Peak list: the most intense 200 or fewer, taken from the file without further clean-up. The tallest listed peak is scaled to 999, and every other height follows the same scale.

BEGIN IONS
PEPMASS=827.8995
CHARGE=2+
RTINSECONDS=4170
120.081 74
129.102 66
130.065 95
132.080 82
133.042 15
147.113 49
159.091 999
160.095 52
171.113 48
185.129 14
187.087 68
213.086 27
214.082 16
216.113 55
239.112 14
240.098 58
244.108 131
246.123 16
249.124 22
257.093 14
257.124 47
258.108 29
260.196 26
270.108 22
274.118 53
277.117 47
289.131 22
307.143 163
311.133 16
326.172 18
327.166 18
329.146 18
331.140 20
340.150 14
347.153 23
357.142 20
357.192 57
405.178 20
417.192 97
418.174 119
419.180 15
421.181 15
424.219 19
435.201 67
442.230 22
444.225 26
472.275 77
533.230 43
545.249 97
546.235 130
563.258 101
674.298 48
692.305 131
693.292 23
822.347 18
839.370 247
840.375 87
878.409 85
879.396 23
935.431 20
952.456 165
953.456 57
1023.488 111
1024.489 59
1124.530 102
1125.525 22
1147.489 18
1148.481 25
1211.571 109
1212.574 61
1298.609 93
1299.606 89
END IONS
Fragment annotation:
imm(F): 120.081
y1-H2O: 129.102
imm(C(cam)): 133.042
y1: 147.113
imm(W): 159.091
imm(W) M+1: 160.095
b2: 171.113
internal AL: 185.129
internal GW-CO: 216.113
internal EQ-H2O: 240.098
internal GW: 244.108
internal WS-CO: 246.123
internal FE-CO: 249.124
internal QQ: 257.124
internal EQ: 258.108
internal WS: 274.118
internal FE: 277.117
y2-H2O: 289.131
y2: 307.143
internal GWS: 331.140
internal SSTA: 347.153
b3: 357.192
internal FEQ: 405.178
y3-H2O: 417.192
y3-NH3: 418.174
y3-NH3 M+1: 419.180
y3: 435.201
b4: 444.225
y4-H2O: 545.249
y4-NH3: 546.235
y4: 563.258
y5-H2O: 674.298
y5: 692.305
y6-NH3: 822.347
y6: 839.370
y6 M+1: 840.375
y7-NH3: 935.431
y7: 952.456
y7 M+1: 953.456
y8: 1023.488
y8 M+1: 1024.489
y9: 1124.530
y9 M+1: 1125.525
y10: 1211.571
y10 M+1: 1212.574
y11: 1298.609
y11 M+1: 1299.606
Assignment: LGWSSTALFEQQC(cam)K
Reliability: 0.99
Other possibilities: none
Modifications: carbamidomethylation on C13
Error: +1.4 ppm
Explained intensity: 84%
Cleavages seen: 12 of 13
Protein: HemY protein (SAMN04488557_3499, A0A1I7NTW8)
Location: 185-198

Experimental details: Sampled organism(s): Hyphomicrobium sp. MC8b. Experimental condition: strain: MC8b; material: cells; medium: mineral minimal medium; time: exponential phase; genome: PRJEB40967. Protease: trypsin. Acquisition was done on Q Exactive HF.